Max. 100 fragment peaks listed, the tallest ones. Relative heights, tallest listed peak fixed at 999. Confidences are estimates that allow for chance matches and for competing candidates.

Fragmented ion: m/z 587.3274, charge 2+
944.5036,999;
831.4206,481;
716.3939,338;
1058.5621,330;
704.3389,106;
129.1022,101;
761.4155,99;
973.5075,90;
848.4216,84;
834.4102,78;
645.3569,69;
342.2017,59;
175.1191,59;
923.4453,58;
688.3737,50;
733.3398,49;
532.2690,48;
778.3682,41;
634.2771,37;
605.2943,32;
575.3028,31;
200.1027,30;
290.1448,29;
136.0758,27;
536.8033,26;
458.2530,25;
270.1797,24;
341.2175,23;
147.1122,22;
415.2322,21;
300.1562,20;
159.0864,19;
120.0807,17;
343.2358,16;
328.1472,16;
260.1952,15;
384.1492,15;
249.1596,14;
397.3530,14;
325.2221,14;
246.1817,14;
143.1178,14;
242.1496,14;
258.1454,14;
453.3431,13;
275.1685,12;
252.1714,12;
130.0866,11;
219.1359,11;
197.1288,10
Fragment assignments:
175.1191 y1
290.1448 y2
300.1562 internal LDA
325.2221 b3-H2O
343.2358 b3
532.2690 y4
536.8033 y9 2+
645.3569 y5
716.3939 y6
831.4206 y7
944.5036 y8
First choice: TKLDALLEDR
Posterior probability: 99%
Modified residues: none | Explained intensity: 56% | Backbone bonds with an ion: 8 of 9 | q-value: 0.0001 | Source protein: shikimate kinase (CHLRE_10g436350v5, A0A2K3DA77) | Protein positions: 240-249 | Protein's organism: Chlamydomonas reinhardtii | Stretches of unproven order: L7-E8

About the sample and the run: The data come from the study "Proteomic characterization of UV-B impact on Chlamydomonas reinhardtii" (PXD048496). The sample was taken from Chlamydomonas reinhardtii. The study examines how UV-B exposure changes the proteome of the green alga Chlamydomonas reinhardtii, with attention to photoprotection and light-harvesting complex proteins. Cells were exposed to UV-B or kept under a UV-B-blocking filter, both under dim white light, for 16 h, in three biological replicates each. The enzyme used for digestion was trypsin. Instrument: Q Exactive HF.